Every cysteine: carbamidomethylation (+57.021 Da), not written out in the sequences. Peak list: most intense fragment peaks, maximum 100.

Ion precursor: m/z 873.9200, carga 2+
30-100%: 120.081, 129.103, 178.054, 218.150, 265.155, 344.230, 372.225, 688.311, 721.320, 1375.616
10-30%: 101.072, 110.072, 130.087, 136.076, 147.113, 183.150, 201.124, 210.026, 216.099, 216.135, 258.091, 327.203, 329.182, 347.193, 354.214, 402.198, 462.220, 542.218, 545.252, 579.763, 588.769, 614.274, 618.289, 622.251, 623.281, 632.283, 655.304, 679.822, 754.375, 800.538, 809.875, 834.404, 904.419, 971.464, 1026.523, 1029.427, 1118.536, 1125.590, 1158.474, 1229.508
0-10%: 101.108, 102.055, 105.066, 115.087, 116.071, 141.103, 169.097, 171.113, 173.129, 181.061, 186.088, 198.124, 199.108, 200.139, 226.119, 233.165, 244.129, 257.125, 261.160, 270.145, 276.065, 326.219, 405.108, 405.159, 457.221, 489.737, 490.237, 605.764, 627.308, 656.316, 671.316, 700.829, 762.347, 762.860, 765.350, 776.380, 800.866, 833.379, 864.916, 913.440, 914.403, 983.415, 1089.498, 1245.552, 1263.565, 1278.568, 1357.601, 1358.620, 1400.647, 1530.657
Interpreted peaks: y1 147.113 | y2 218.150 | y3 347.193 | y4 462.220 | y5 622.251 | y6 721.320 | y7 834.404 | y8 971.464 | y9 1118.536 | y10 1278.568 | y11 1375.616 | y11 2+ 688.311 | y14 2+ 809.875 | b2 216.135 | b4 372.225 | b7 776.380 | b8 913.440 | b8 2+ 457.221 | b9 1026.523 | b10 1125.590 | b12 1400.647 | b12 2+ 700.829 | b13 2+ 765.350 | b14 2+ 800.866 | y1-H2O 129.103 | y1-NH3 130.087 | y2-H2O 200.139 | y2-NH3 201.124 | y3-H2O 329.182 | y11-H2O 1357.601 | b2-H2O 198.124 | b2-NH3 199.108 | b4-H2O 354.214 | a1 101.108 | a4 344.230 | precursor-H2O 2+ 864.916 | int. SGV-H2O 226.119 | int. SGV 244.129 | int. PC 258.091 | int. CD 276.065 | int. CDE 405.108 | int. PCF 405.159 | int. PCFH 542.218 | int. PCFHI 655.304 | int. PCFHIV 754.375 | E immonium 102.055 | H immonium 110.072 | F immonium 120.081
Call: KSGVPCFHIVCDEAK
Certainty: firm
Alternative assignments: none
Theoretical neutral mass: 1745.8229 Da | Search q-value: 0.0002

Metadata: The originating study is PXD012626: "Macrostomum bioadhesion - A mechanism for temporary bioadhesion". The sample was taken from Macrostomum lignano. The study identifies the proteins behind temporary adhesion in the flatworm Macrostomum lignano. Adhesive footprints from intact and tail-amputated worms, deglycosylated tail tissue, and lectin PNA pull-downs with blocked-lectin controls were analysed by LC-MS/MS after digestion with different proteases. The sample: strain: DV1; material: tail tissue; extract: deglycosylated. Enzyme used for proteolysis: Lys-N. MS2 spectra: HCD, acquired on Q Exactive.